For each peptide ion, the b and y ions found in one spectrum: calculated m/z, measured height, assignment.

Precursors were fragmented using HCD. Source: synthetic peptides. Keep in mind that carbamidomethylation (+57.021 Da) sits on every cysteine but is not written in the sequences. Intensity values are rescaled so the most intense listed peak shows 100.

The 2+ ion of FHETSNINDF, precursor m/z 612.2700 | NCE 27
{716.300, 100}(b6) {829.384, 89}(b7) {281.113, 63}(y2) {166.086, 50}(y1) {943.427, 39}(b8)
{1058.454, 28}(b9) {285.135, 27}(b2) {414.177, 23}(b3) {395.156, 19}(y3) {529.731, 19}(b9^2+)
{515.225, 17}(b4) {602.257, 13}(b5) {415.196, 9}(b7^2+) {358.654, 4}(b6^2+) {472.217, 3}(b8^2+)
{508.240, 3}(y4) {1076.464, 1}(y9)

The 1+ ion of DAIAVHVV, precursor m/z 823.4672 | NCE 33
{371.193, 100}(b4) {607.320, 93}(b6) {354.214, 83}(y3) {300.155, 69}(b3) {470.261, 36}(b5)
{706.388, 28}(b7) {453.282, 8}(y4) {524.319, 8}(y5) {187.071, 7}(b2) {217.155, 5}(y2)

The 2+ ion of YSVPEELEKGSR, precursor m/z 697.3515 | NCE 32
{522.770, 100}(y9^2+) {1044.532, 87}(y9) {251.103, 16}(b2) {818.437, 12}(y7) {572.304, 11}(y10^2+)
{947.479, 10}(y8) {689.394, 9}(y6) {447.267, 7}(y4) {576.310, 7}(y5) {319.172, 5}(y3)
{1143.600, 4}(y10) {409.722, 3}(y7^2+) {474.243, 3}(y8^2+) {175.119, 2}(y1) {615.820, 2}(y11^2+)
{1230.632, 2}(y11)